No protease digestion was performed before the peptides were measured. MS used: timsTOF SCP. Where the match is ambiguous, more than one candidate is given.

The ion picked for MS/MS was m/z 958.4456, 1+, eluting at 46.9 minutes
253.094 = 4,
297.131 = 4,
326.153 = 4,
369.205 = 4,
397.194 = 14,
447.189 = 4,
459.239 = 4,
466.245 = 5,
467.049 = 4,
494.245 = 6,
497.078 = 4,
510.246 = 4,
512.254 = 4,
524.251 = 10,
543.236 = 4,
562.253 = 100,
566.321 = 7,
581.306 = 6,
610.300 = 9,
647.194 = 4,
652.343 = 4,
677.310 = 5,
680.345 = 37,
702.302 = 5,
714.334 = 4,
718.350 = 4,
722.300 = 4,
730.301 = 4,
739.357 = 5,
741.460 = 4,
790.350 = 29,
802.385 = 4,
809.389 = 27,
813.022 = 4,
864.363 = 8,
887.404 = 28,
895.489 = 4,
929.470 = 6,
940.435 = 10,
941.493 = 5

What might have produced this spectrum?
APPMPSVEM
Estimated confidence: 0.99

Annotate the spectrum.
m/z 562.25: y5
m/z 790.35: y7
m/z 887.40: y8
m/z 397.19: b4
m/z 494.25: b5
m/z 680.35: b7
m/z 809.39: b8
m/z 447.19: y4-H2O
m/z 466.25: a5
m/z 652.34: a7
m/z 940.44: prec-H2O
m/z 326.15: internal PPM
m/z 510.25: internal PPMPS
m/z 512.25: internal PMPSV

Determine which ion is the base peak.
The peak at m/z 562.253 comes from y5, that is, the last 5 residues (PSVEM), charge 1+.

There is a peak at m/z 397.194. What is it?
The ion b4 gives the peak at m/z 397.194; it corresponds to the first 4 residues (APPM), charge 1+.

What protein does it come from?
mRNA (2'-O-methyladenosine-N(6)-)-methyltransferase (PCIF1, Q9H4Z3), residues 413 to 421.

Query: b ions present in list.
b4, b5, b7 and b8.